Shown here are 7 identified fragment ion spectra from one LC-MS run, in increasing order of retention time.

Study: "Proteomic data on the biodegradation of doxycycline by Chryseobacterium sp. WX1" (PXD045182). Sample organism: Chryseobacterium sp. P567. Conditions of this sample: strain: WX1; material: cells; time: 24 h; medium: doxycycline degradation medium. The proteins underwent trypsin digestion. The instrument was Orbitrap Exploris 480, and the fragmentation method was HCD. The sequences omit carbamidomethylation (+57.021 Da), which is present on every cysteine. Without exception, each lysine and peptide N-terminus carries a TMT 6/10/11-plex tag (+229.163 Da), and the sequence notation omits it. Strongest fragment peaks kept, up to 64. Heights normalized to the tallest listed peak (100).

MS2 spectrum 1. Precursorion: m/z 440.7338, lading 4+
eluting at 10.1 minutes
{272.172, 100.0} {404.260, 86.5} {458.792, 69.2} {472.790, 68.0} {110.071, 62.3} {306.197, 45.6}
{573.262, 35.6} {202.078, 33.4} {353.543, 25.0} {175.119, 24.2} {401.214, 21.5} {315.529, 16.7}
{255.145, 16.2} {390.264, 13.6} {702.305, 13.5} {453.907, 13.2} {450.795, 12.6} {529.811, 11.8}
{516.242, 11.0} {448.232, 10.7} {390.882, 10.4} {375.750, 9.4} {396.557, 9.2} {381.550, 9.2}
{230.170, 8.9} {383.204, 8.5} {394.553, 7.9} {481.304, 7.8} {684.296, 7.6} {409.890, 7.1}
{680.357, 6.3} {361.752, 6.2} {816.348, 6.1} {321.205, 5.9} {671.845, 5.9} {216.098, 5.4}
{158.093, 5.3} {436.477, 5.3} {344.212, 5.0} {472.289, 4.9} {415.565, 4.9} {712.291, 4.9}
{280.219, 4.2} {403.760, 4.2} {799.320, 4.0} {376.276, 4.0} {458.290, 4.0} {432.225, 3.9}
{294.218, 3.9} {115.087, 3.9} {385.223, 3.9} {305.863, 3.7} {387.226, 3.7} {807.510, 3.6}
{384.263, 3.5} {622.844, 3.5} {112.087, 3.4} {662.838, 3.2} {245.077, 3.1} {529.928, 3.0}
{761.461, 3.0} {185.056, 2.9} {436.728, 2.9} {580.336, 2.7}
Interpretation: KYGHNEGDEPR
How sure: almost certain
Next best: none close
Precursor error: +0.3 ppm
Share of listed intensity explained: 66%
Cleavages seen: 10 of 10
Order taken from the database: none
Ion assignments: Imm-H at 110.07 | Imm-R-NH3 at 112.09 | y1-NH3 at 158.09 | y1 at 175.12 | tag ion at 230.17 | DE internal at 245.08 | y2-NH3 at 255.15 | y2 at 272.17 | b1++ at 294.22 | b4+++ at 315.53 | b5+++ at 353.54 | b2++ at 375.75 | y3-H2O at 383.20 | b6+++ at 396.56 | y3 at 401.21 | b3++ at 404.26 | b7+++ at 415.57 | prec-NH3++++ at 436.48 | prec-NH3++++ isotope at 436.73 | b8+++ at 453.91 | b4++ at 472.79 | y4 at 516.24 | b5++ at 529.81 | y5 at 573.26 | b7++ at 622.84 | b8-NH3++ at 671.85 | b8++ at 680.36 | y6-H2O at 684.30 | y6 at 702.31 | y7-NH3 at 799.32 | b3 at 807.51 | y7 at 816.35

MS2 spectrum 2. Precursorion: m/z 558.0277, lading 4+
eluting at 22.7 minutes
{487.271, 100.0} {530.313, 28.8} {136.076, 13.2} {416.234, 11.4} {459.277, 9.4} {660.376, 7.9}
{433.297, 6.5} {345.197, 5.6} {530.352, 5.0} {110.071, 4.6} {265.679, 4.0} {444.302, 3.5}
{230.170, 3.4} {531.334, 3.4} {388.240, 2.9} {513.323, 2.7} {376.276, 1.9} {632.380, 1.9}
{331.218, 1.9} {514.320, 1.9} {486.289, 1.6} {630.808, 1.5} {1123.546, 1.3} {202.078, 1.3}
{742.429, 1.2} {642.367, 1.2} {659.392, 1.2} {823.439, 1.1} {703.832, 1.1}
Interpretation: TISEYNADHYM(ox)EPGK
How sure: almost certain
Next best: none close
Precursor error: -0.4 ppm
Share of listed intensity explained: 30%
Cleavages seen: 11 of 14
Order taken from the database: N6-D8, Y10-M11
Ion assignments: Imm-H at 110.07 | Imm-Y at 136.08 | tag ion at 230.17 | y3++ at 265.68 | b1 at 331.22 | y1 at 376.28 | y2 at 433.30 | b2 at 444.30 | b3-H2O at 513.32 | y3 at 530.35 | b3 at 531.33 | b9++ at 630.81 | a4 at 632.38 | b4-H2O at 642.37 | y4 at 659.39 | b4 at 660.38 | y10++ at 703.83 | y5-CH4SO at 742.43 | b5 at 823.44 | b8 at 1123.55

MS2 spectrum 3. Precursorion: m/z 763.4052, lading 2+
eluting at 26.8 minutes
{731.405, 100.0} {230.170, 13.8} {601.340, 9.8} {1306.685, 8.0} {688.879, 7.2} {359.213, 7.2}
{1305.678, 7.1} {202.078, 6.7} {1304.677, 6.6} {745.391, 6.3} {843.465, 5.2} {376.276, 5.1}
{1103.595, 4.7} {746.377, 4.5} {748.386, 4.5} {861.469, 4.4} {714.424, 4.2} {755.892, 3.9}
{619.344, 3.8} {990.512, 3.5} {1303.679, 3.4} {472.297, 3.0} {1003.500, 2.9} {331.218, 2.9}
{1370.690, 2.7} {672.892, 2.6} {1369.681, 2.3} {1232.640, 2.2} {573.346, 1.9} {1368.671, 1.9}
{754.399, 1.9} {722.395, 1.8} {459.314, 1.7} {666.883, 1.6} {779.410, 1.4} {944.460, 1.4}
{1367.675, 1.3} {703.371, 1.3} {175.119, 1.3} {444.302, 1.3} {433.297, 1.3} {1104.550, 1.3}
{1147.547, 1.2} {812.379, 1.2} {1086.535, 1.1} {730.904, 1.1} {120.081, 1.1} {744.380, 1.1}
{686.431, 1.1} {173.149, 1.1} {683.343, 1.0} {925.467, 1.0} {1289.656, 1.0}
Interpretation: ELEIECM(ox)K
How sure: almost certain
Next best: none close
Precursor error: +1.6 ppm
Share of listed intensity explained: 69%
Cleavages seen: 7 of 7
Order taken from the database: none
Ion assignments: tag ion at 230.17 | a1 at 331.22 | b1 at 359.21 | y1 at 376.28 | a2 at 444.30 | y2-CH4SO at 459.31 | b2 at 472.30 | a3 at 573.35 | b3 at 601.34 | y3-CH4SO at 619.34 | y3 at 683.34 | a4 at 686.43 | b4 at 714.42 | prec-CH4SO++ at 731.41 | y4-CH4SO at 748.39 | prec-H2O++ at 754.40 | y4 at 812.38 | b5 at 843.47 | y5-CH4SO at 861.47 | y5 at 925.47 | y6-CH4SO at 990.51 | b6 at 1003.50 | b7-CH4SO at 1086.54 | y7-CH4SO at 1103.60

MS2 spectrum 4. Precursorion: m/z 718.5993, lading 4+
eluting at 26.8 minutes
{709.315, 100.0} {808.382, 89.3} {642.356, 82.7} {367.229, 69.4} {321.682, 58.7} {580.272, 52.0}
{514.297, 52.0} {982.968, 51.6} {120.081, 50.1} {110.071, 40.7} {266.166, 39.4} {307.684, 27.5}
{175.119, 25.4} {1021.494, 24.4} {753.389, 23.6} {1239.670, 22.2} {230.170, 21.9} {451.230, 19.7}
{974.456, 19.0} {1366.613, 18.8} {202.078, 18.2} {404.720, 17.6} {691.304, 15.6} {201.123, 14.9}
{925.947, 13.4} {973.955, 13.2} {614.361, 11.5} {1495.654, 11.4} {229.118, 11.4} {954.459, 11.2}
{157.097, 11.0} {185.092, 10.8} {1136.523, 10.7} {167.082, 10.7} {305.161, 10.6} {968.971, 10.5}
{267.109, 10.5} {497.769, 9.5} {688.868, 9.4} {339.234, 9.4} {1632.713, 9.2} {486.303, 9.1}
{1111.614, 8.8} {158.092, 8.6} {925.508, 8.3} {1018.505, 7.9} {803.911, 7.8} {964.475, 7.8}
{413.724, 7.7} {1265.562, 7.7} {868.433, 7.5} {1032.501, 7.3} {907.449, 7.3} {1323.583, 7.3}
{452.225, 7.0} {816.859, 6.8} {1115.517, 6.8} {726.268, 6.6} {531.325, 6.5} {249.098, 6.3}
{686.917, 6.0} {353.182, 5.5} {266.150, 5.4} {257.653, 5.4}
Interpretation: HFQPSVSVQHETEDGGVVEEEFR
How sure: almost certain
Next best: none close
Precursor error: +0.2 ppm
Share of listed intensity explained: 88%
Cleavages seen: 19 of 22
From protein: Type VI secretion system contractile sheath small subunit (EU348_16565, A0A411DQP1)
Order taken from the database: P4-S5, S7-V8, E21-F22
Ion assignments: Imm-H at 110.07 | Imm-F at 120.08 | GV internal at 157.10 | y1-NH3 at 158.09 | PS-H2O internal at 167.08 | y1 at 175.12 | PS internal at 185.09 | VE-CO internal at 201.12 | VE internal at 229.12 | tag ion at 230.17 | HE-H2O internal at 249.10 | b2++ at 257.65 | HE internal at 267.11 | y2-NH3 at 305.16 | b3++ at 321.68 | a1 at 339.23 | b1 at 367.23 | b5-H2O++ at 404.72 | b5++ at 413.72 | y3 at 451.23 | SVQH internal at 452.23 | a2 at 486.30 | b7-H2O++ at 497.77 | b2 at 514.30 | y4 at 580.27 | a3 at 614.36 | b3 at 642.36 | b10++ at 688.87 | y5-H2O at 691.30 | y5 at 709.32 | b11++ at 753.39 | b12++ at 803.91 | y6 at 808.38 | y14++ at 816.86 | b13++ at 868.43 | y7 at 907.45 | b6 at 925.51 | b14++ at 925.95 | b15++ at 954.46 | y8 at 964.48 | b16-NH3++ at 974.46 | b16++ at 982.97 | y9 at 1021.49 | b17++ at 1032.50 | b8 at 1111.61 | y20++ at 1115.52 | y10 at 1136.52 | b9 at 1239.67 | y11 at 1265.56 | y12 at 1366.61 | y13 at 1495.65 | y14 at 1632.71

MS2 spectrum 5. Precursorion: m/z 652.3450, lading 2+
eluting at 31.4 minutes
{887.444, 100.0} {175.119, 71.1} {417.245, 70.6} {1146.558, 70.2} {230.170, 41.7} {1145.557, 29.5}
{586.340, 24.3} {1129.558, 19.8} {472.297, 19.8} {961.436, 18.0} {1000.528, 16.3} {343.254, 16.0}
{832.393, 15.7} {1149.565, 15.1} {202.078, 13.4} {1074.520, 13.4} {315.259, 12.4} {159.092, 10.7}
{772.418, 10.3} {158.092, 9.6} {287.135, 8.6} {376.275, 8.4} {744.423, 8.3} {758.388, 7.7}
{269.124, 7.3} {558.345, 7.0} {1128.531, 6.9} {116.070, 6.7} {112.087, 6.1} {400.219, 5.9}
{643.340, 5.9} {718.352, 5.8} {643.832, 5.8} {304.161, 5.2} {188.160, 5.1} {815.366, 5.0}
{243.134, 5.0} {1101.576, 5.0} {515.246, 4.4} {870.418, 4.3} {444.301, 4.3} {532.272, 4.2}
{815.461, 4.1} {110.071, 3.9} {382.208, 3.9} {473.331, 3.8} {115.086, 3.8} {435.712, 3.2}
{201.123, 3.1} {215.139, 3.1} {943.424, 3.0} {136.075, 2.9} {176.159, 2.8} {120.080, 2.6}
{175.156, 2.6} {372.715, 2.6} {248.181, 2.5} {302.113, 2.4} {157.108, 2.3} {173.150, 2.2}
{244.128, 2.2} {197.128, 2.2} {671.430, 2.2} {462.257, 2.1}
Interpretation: LENWDLER
How sure: almost certain
Next best: none close
Precursor error: -1.3 ppm
Share of listed intensity explained: 67%
Cleavages seen: 7 of 7
Order taken from the database: none
Ion assignments: Imm-R-NH3 at 112.09 | y1-H2O at 157.11 | y1-NH3 at 158.09 | Imm-W at 159.09 | y1 at 175.12 | LE-CO internal at 215.14 | tag ion at 230.17 | LE internal at 243.13 | y2-NH3 at 287.14 | WD internal at 302.11 | y2 at 304.16 | a1 at 315.26 | b1 at 343.25 | y3-NH3 at 400.22 | y3 at 417.25 | a2 at 444.30 | b2 at 472.30 | y4-NH3 at 515.25 | y4 at 532.27 | a3 at 558.35 | b3 at 586.34 | prec-H2O++ at 643.34 | prec-NH3++ at 643.83 | y5 at 718.35 | a4 at 744.42 | b4 at 772.42 | y6-NH3 at 815.37 | y6 at 832.39 | b5-NH3 at 870.42 | b5 at 887.44 | y7-H2O at 943.42 | y7 at 961.44 | b6 at 1000.53

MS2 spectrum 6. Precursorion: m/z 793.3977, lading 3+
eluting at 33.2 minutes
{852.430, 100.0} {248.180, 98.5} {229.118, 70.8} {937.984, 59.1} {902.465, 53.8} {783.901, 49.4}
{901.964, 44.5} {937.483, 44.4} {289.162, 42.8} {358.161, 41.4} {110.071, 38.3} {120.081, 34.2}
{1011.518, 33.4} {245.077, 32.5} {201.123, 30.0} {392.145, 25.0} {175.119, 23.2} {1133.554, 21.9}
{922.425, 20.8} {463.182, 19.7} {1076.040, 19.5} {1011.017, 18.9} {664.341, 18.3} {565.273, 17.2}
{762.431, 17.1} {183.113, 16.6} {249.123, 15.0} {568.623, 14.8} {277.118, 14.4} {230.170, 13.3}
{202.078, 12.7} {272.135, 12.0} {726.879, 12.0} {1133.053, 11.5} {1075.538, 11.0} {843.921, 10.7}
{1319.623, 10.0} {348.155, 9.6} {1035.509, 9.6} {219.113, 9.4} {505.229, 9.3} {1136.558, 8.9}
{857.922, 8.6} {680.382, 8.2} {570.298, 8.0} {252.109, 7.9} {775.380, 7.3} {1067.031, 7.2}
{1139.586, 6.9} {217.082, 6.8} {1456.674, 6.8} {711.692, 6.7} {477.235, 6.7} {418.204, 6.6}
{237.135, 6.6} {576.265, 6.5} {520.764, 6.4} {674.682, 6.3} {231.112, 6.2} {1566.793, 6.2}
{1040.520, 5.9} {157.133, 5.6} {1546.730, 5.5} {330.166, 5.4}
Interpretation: LDEFAVHNSTLEEVFENR
How sure: highly likely
Next best: none close
Precursor error: -1.7 ppm
Share of listed intensity explained: 21%
Cleavages seen: 8 of 17
Order taken from the database: L1-S9
Ion assignments: Imm-H at 110.07 | Imm-F at 120.08 | y1 at 175.12 | tag ion at 230.17 | y2-NH3 at 272.14 | y2 at 289.16 | y3 at 418.20 | y4 at 565.27 | y5 at 664.34 | y6-H2O at 775.38 | b13++ at 857.92 | y7 at 922.43 | y8 at 1035.51 | y9 at 1136.56 | y11-H2O at 1319.62 | y12-H2O at 1456.67

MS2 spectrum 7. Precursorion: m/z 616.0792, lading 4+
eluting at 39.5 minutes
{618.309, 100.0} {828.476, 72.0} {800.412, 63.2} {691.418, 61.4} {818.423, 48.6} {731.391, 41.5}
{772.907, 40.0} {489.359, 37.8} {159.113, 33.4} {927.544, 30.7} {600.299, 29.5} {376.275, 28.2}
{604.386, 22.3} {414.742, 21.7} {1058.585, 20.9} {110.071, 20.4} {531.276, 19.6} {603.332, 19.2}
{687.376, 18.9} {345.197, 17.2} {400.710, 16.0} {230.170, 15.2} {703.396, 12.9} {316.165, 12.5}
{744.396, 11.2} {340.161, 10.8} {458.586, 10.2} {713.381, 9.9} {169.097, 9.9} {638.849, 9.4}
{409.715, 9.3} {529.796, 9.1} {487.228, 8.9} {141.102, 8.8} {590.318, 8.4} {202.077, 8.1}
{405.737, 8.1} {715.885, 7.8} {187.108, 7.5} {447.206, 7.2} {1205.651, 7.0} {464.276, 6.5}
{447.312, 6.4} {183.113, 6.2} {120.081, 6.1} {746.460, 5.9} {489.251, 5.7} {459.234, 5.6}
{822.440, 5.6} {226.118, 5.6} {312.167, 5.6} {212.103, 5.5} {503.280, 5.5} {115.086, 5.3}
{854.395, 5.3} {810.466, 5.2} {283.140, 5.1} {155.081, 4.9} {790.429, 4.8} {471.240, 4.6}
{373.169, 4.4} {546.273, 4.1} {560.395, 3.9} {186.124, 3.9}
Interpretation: DWSISVGGGPAFMVHSDLK
How sure: almost certain
Next best: none close
Precursor error: -0.0 ppm
Share of listed intensity explained: 89%
Cleavages seen: 18 of 18
From protein: OmpA family protein (EU348_05915, A0A411DK75)
Order taken from the database: none
Ion assignments: Imm-H at 110.07 | Imm-F at 120.08 | PA-CO internal at 141.10 | GP internal at 155.08 | SV-CO internal at 159.11 | PA internal at 169.10 | SV internal at 187.11 | GGP internal at 212.10 | GPA internal at 226.12 | tag ion at 230.17 | GGPA internal at 283.14 | PAF internal at 316.17 | b1 at 345.20 | y1 at 376.28 | y5-H2O++ at 405.74 | y5++ at 414.74 | PAFM internal at 447.21 | y10+++ at 458.59 | y6++ at 464.28 | y2 at 489.36 | a2 at 503.28 | y7++ at 529.80 | b2 at 531.28 | PAFMV internal at 546.27 | a3 at 590.32 | b3-H2O at 600.30 | y8++ at 603.33 | y3 at 604.39 | b3 at 618.31 | y9++ at 638.85 | y10++ at 687.38 | y4 at 691.42 | a4 at 703.40 | b4-H2O at 713.38 | y11++ at 715.89 | b4 at 731.39 | y12++ at 744.40 | y13++ at 772.91 | a5 at 790.43 | b5-H2O at 800.41 | y5-H2O at 810.47 | b5 at 818.42 | y14++ at 822.44 | y5 at 828.48 | y6 at 927.54 | y7 at 1058.59 | y8 at 1205.65